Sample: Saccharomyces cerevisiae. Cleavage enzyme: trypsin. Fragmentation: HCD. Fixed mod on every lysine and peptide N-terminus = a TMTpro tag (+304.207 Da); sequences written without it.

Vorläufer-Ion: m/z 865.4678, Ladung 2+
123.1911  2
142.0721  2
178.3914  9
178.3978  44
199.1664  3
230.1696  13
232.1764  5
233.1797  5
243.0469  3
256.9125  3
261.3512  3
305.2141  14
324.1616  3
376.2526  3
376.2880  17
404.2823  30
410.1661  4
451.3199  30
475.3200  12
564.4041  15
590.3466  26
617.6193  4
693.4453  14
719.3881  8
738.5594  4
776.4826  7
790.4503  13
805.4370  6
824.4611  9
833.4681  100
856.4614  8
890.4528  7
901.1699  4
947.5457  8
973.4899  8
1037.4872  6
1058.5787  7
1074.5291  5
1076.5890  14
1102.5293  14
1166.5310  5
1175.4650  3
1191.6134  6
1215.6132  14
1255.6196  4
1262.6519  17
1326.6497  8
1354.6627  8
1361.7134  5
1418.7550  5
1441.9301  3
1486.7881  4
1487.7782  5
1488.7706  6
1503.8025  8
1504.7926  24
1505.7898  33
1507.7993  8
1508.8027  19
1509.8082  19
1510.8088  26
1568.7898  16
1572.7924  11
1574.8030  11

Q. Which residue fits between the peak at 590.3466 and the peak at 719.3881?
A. The peaks are 129.0415 apart, matching glutamate (E) with residue mass 129.0426.

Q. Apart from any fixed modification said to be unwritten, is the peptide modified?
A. Modified: yes (oxidation on M7).

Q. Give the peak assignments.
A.
y1 +K: 451.3199
y2 +L: 564.4041
y3 +E: 693.4453
y8: 1255.6196
y9 +A: 1326.6497
b1 +V: 404.2823
b2 +A: 475.3200
b3 +D: 590.3466
b4 +E: 719.3881
b6 +NG: 890.4528
b7 +M[+15.9949]: 1037.4872
b8 +E: 1166.5310
y4-CH4SO: 776.4826
y6-CH4SO: 947.5457
y7-CH4SO: 1076.5890
y8-CH4SO: 1191.6134
y9-CH4SO: 1262.6519
b7-CH4SO: 973.4899
b8-CH4SO: 1102.5293
b9-CH4SO: 1215.6132
a1: 376.2880
prec-CH4SO(2+): 833.4681
prec-H2O(2+): 856.4614
tag ion: 305.2141

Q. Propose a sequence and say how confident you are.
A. VADENGM[+15.9949]ELK (prob. 99%)

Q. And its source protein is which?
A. Vacuolar protein-sorting-associated protein 46 (DID2, P69771), residues 160 to 169.

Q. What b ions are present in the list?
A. b1, b2, b3, b4, b6, b7 and b8.

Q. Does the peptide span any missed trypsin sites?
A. None were missed.

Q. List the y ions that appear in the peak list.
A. y1, y2, y3, y8 and y9.